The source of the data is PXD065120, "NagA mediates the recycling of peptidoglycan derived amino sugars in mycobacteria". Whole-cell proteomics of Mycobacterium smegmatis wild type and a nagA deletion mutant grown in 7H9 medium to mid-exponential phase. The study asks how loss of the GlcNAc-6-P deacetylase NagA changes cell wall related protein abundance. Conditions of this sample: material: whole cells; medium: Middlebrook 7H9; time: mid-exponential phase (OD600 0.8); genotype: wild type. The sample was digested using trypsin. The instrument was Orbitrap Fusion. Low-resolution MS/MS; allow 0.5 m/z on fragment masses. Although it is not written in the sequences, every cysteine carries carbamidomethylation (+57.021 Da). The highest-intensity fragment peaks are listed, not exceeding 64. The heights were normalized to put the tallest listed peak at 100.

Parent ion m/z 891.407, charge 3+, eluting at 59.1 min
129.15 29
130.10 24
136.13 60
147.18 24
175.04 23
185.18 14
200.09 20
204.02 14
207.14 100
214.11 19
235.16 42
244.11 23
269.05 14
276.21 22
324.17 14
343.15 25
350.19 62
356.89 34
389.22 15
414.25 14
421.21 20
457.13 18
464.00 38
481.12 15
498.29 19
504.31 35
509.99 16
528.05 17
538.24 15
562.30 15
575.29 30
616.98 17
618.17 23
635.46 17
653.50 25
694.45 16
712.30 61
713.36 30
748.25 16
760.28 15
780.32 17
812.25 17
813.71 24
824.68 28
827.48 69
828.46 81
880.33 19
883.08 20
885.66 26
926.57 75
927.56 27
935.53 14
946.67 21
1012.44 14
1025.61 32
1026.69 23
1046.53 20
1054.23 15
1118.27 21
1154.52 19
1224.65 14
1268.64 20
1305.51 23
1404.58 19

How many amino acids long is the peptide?
Peptide length = 24 residues.

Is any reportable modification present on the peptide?
None.

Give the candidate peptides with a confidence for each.
AYDAQTMHQMGAVNEVVDHADLEK
Estimated probability: 0.99

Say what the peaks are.
y1 +K (147.18), y2 +E (276.21), y3 +L (389.22), y4 +D (504.31), y5 +A (575.29), y6 +H (712.30), y6++ (356.89), y7 +D (827.48), y7++ (414.25), y8 +V (926.57), y8++ (464.00), y9 +V (1025.61), y10 +E (1154.52), y11 +N (1268.64), y17++ (946.67), y18++ +M (1012.44), b2 +AY (235.16), b3 +D (350.19), b4 +A (421.21), b9 (1046.53), b12 +MGA (1305.51), b12++ (653.50), b13 +V (1404.58), b14++ +N (760.28), b15++ +E (824.68), y1-H2O (129.15), a2 (207.14), y22+++ or y15++ (813.71), prec-H2O+++ (885.66), Y immonium (136.13), y6 13C (713.36), y8 13C (927.56), y9 13C (1026.69)

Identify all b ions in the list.
b2, b3, b4, b9, b12, b13, b14 and b15.

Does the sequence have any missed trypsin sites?
Missed sites: 0.